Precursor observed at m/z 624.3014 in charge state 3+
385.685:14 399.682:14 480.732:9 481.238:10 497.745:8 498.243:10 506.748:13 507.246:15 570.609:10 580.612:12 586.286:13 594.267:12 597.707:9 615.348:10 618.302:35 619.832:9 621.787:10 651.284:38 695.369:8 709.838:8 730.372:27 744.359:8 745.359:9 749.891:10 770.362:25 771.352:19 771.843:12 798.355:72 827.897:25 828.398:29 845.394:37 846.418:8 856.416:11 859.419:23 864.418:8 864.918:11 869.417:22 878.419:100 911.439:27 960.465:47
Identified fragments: 615.348 = y5+ | 730.372 = y6+ +D | 859.419 = y7+ +E | 960.465 = y8+ +T | 480.732 = y8++ | 586.286 = y15+++ | 594.267 = b6+ | 651.284 = b7+ +G | 798.355 = b8+ +F | 399.682 = b8++ | 911.439 = b9+ +L | 506.748 = b10++ +T | 771.352 = b14++ | 827.897 = b15++ +L | 878.419 = b16++ +T | 497.745 = b10-H2O++ | 869.417 = b16-H2O++ | 770.362 = a8+ | 618.302 = parent-H2O+++ | 481.238 = y8++ 13C | 498.243 = b10-H2O++ 13C | 507.246 = b10++ 13C | 828.398 = b15++ 13C
Call: GGHINDGFLTEDERLTP
Reliability: 99%
PTMs: none
Formula: C80H123N23O29
Intensity explained: 76%
Backbone bonds with an ion: 11 of 16
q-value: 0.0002
Source protein: Collectrin (Cltrn, Q9ESG4)
Position in protein: 205-221
Organism: Mus musculus
Precursor neutral mass: 1869.882 Da

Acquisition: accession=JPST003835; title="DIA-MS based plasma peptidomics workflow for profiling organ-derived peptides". Material from Mus musculus was analysed. Protease: none. For these measurements the instrument was timsTOF HT.